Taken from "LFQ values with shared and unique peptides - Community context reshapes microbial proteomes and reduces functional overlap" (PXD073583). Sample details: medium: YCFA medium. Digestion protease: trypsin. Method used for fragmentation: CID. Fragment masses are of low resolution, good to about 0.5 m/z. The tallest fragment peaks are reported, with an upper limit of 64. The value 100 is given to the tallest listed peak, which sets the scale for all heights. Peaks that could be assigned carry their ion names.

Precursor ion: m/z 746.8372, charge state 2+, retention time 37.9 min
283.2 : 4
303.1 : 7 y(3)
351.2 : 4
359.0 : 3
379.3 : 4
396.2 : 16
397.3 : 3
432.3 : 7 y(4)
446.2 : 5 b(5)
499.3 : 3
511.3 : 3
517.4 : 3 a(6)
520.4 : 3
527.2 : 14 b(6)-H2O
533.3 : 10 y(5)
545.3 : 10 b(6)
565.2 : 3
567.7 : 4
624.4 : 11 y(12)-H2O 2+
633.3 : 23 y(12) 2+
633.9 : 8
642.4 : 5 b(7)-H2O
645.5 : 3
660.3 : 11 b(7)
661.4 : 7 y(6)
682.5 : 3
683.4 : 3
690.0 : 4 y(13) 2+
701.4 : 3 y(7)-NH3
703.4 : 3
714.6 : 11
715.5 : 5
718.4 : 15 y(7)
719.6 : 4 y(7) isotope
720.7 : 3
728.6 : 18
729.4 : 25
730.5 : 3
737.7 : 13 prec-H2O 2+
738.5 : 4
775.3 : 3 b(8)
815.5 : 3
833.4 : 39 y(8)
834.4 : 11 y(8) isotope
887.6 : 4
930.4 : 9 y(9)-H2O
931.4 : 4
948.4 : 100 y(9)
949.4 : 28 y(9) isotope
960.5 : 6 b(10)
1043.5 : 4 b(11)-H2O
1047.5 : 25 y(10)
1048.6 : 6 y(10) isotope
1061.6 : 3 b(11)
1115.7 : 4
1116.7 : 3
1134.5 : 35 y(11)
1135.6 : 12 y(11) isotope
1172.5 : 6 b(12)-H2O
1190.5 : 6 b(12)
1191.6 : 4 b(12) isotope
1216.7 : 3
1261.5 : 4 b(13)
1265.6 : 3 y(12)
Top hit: GGIMSVDN[Deamidated]GQTEAGR
How sure: confident, 99%
Modifications: deamidation on N8; Molecular formula: C58H97N19O25S; Calculated monoisotopic mass: 1491.6624 Da; Mass error: -1.7 ppm; Share of listed intensity explained: 74%; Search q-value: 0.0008; Precursor neutral mass: 1491.660 Da